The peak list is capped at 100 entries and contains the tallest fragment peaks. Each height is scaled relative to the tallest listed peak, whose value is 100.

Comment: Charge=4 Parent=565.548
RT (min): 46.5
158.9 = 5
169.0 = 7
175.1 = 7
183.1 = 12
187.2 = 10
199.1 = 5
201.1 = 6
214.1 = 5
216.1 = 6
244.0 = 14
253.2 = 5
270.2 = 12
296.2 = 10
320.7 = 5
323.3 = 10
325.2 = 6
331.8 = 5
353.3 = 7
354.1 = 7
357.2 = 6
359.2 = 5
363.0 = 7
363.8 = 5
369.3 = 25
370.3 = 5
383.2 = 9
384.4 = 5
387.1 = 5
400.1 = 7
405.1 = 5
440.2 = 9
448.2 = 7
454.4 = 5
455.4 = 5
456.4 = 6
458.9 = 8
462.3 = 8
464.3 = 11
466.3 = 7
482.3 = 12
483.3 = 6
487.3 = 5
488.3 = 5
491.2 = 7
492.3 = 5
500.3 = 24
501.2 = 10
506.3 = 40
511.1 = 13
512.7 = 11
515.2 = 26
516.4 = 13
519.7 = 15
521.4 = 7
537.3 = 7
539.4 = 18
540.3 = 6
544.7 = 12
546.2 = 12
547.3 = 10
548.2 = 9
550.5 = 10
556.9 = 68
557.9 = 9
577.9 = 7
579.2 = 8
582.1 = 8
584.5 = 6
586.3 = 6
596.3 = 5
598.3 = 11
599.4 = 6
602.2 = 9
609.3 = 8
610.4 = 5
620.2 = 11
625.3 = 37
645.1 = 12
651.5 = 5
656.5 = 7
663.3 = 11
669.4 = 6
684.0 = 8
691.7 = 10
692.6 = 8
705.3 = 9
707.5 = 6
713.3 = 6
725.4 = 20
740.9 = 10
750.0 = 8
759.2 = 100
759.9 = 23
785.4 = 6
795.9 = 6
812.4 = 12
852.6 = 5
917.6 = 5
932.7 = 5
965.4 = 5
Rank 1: VSTVIGWPMPHLQGSASVHGAK
Conf.: 99%
Elemental formula: C101H159N29O28S
Matched intensity: 32%
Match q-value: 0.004
Matched peaks:
511.1 → y5
598.3 → y6
669.4 → y7
596.3 → y12²⁺
645.1 → y13²⁺
759.2 → y15²⁺
506.3 → y15³⁺
625.3 → y18³⁺
187.2 → b2
387.1 → b4
500.3 → b5
705.3 → b21³⁺
270.2 → b3-H2O
482.3 → b5-H2O
725.4 → b7-H2O
812.4 → a8
501.2 → b5+i

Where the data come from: The specimen is from Cutibacterium granulosum DSM 20700. Proteolysis: trypsin. Mass spectrometer: Orbitrap Fusion Lumos. Fragmentation method: CID. Low-resolution MS/MS; allow 0.5 m/z on fragment masses.